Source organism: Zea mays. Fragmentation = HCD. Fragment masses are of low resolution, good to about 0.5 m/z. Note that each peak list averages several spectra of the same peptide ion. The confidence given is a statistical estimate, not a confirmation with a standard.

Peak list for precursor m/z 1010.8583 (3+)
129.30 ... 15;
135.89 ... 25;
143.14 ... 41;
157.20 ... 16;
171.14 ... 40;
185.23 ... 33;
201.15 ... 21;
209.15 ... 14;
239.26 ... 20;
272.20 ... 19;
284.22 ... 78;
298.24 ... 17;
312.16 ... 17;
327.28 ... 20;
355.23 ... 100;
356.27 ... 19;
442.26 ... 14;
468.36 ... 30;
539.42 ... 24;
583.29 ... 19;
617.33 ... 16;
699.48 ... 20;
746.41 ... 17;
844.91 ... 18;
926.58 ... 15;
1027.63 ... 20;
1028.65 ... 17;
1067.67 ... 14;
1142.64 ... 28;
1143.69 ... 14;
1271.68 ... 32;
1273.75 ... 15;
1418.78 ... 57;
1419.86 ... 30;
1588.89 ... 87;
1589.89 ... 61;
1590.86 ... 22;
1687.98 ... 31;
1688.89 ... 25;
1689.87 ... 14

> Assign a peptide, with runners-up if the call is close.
{"AVLALQEAAEAYLVGLFEDTNLC[Carbamidomethyl]AIHAK": 0.99}

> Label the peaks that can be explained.
143.14 a2+ | 171.14 b2+ | 201.15 y2-NH3+ | 284.22 b3+ | 327.28 a4+ | 355.23 y3+ or b4+ | 468.36 y4+ or b5+ | 539.42 y5+ | 699.48 y6+ | 844.91 y15++ | 926.58 y8+ | 1027.63 y9+ | 1067.67 b11+ | 1142.64 y10+ | 1143.69 y10+ iso1 | 1271.68 y11+ | 1418.78 y12+ | 1419.86 y12+ iso1 | 1588.89 y14+ | 1589.89 y14+ iso1 | 1687.98 y15+ | 1688.89 y15+ iso1

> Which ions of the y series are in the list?
y5, y6, y8, y9, y10, y11, y12, y14 and y15.

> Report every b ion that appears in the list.
b2, b3 and b11.